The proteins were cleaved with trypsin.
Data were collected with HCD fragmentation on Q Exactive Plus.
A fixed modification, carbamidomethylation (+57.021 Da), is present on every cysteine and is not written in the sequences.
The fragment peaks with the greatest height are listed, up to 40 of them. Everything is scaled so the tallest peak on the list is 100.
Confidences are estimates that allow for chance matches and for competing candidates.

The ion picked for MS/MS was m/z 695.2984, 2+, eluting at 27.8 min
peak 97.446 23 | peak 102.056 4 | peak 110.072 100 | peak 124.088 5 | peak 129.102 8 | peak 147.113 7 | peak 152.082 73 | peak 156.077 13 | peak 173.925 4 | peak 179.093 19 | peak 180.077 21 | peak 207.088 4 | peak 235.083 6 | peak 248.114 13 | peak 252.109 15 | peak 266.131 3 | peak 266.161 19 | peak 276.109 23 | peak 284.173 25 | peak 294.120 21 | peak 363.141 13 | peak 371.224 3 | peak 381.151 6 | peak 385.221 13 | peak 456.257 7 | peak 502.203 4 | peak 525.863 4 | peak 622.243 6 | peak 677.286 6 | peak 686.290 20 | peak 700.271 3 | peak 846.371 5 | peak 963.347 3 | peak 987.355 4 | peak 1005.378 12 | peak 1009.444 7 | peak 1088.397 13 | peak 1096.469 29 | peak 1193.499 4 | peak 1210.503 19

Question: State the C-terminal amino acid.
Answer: K (lysine).

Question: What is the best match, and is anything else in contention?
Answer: (ac)-HNSYTCEATHK
Estimated confidence: 0.85

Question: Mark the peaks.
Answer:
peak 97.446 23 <unknown> | peak 102.056 4 <imm(E)> | peak 110.072 100 <imm(H)> | peak 124.088 5 <unknown> | peak 129.102 8 <y1-H2O+> | peak 147.113 7 <y1+> | peak 152.082 73 <a1+> | peak 156.077 13 <unknown> | peak 173.925 4 <unknown> | peak 179.093 19 <unknown> | peak 180.077 21 <b1+> | peak 207.088 4 <unknown> | peak 235.083 6 <unknown> | peak 248.114 13 <unknown> | peak 252.109 15 <unknown> | peak 266.131 3 <unknown> | peak 266.161 19 <y2-H2O+> | peak 276.109 23 <b2-H2O+> | peak 284.173 25 <y2+> | peak 294.120 21 <b2+> | peak 363.141 13 <b3-H2O+> | peak 371.224 3 <unknown> | peak 381.151 6 <b3+> | peak 385.221 13 <y3+> | peak 456.257 7 <y4+> | peak 502.203 4 <unknown> | peak 525.863 4 <unknown> | peak 622.243 6 <b10++> | peak 677.286 6 <unknown> | peak 686.290 20 <parent-H2O++> | peak 700.271 3 <unknown> | peak 846.371 5 <y7+> | peak 963.347 3 <unknown> | peak 987.355 4 <b8-H2O+> | peak 1005.378 12 <b8+> | peak 1009.444 7 <y8+> | peak 1088.397 13 <b9-H2O+> | peak 1096.469 29 <y9+> | peak 1193.499 4 <y10-NH3+> | peak 1210.503 19 <y10+>